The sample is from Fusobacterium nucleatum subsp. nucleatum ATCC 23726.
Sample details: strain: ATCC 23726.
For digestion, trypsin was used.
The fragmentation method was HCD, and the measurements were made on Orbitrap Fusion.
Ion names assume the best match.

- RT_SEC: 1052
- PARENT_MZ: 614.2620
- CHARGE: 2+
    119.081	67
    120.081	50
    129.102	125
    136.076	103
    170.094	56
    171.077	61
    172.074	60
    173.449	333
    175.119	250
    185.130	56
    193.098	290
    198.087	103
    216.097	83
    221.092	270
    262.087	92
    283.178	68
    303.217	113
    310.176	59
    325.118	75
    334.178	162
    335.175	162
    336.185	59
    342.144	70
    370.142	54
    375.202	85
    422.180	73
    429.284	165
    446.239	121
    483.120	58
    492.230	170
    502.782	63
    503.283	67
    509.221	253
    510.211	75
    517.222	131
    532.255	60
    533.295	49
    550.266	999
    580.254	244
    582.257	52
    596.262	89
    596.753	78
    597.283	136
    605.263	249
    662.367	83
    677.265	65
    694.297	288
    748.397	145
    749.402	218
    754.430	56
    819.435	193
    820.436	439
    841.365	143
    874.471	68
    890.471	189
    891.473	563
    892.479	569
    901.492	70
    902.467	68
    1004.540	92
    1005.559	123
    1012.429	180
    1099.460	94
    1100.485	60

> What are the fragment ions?
y1 +R (175.119), y3 +SC(cam) (422.180), y4 +S (509.221), y5 +A (580.254), y6 +N (694.297), y7 +F (841.365), y9 +GN (1012.429), y10 +S (1099.460), b2 +QS (216.097), y6-NH3 (677.265), b2-H2O (198.087), b4-NH3 (370.142), prec-H2O²⁺ (605.263), imm(F) (120.081)

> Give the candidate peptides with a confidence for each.
* QSGNFNASSC(cam)R, probability 0.99

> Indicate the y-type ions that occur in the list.
y1, y3, y4, y5, y6, y7, y9 and y10.

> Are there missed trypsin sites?
There are none.

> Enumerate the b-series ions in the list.
b2.